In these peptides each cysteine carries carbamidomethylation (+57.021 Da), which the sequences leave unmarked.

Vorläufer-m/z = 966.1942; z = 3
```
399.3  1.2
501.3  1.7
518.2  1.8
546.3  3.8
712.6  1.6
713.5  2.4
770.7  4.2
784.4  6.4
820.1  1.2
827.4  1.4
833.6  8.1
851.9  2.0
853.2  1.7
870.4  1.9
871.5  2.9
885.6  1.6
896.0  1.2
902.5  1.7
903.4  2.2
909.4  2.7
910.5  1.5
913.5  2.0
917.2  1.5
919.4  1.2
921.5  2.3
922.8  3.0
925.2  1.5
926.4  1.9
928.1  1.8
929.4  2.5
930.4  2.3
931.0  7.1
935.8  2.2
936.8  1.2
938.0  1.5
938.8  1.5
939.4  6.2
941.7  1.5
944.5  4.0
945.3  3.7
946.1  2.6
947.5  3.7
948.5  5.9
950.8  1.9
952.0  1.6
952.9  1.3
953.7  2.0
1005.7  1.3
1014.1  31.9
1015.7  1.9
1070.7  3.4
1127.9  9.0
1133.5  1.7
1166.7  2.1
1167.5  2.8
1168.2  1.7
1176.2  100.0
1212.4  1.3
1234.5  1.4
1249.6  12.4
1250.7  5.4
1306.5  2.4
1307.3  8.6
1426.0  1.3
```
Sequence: LGLDFPNLPYLIDGSHKITQSN(+0.98)AILR
Match confidence: 0.35
Lower-ranked matches: LGLDFPNLPYLIDGSHKITQ(+0.98)SNAILR (confidence 0.20)
Peak annotations, assuming the first:
m/z 546.3: b5
m/z 713.5: y13²⁺
m/z 833.6: y22³⁺
m/z 903.4: y8
m/z 1014.1: y18²⁺
m/z 1070.7: y19²⁺
m/z 1127.9: y20²⁺
m/z 1176.2: y21²⁺
m/z 1249.6: y22²⁺
m/z 1307.3: y23²⁺

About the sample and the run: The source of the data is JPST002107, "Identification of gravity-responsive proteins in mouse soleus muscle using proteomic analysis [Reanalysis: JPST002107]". The sample was obtained from Mus musculus. enzyme=trypsin. Spectra were acquired by CID fragmentation; the instrument was LTQ Orbitrap Elite. Low-resolution MS/MS; allow 0.5 m/z on fragment masses.